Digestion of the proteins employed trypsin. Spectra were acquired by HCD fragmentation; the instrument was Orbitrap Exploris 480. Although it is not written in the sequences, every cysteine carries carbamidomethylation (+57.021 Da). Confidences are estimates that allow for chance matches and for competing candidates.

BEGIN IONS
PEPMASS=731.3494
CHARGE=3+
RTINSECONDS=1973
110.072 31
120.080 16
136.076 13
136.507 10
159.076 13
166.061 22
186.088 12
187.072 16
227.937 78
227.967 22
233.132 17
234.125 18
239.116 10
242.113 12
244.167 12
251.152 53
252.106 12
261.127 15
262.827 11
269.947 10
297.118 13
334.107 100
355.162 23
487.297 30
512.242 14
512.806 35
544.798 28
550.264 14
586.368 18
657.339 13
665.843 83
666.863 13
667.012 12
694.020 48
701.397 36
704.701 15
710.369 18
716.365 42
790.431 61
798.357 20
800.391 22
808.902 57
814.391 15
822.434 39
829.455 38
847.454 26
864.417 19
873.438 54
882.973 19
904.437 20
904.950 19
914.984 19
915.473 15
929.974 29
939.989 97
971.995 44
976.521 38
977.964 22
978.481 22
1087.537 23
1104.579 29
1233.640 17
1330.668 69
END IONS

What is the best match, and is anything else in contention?
1. DAM[+15.9949]LEGQTPEQFQDVSRPK [99%]

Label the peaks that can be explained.
120.080 imm. F, 159.076 a2, 186.088 int. GQ, 187.072 b2, 233.132 int. M[+15.9949]L-CO, 244.167 y2, 261.127 int. M[+15.9949]L, 334.107 b3, 355.162 int. PEQ, 487.297 y4, 586.368 y5, 657.339 y11-NH3^2, 665.843 y11^2, 701.397 y6, 716.365 y12^2, 800.391 y14-NH3^2, 808.902 y14^2, 829.455 y7, 864.417 y15-H2O^2, 873.438 y15^2, 929.974 y16^2, 976.521 y8, 1104.579 y9, 1233.640 y10, 1330.668 y11

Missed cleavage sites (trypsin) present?
Missed sites: 0.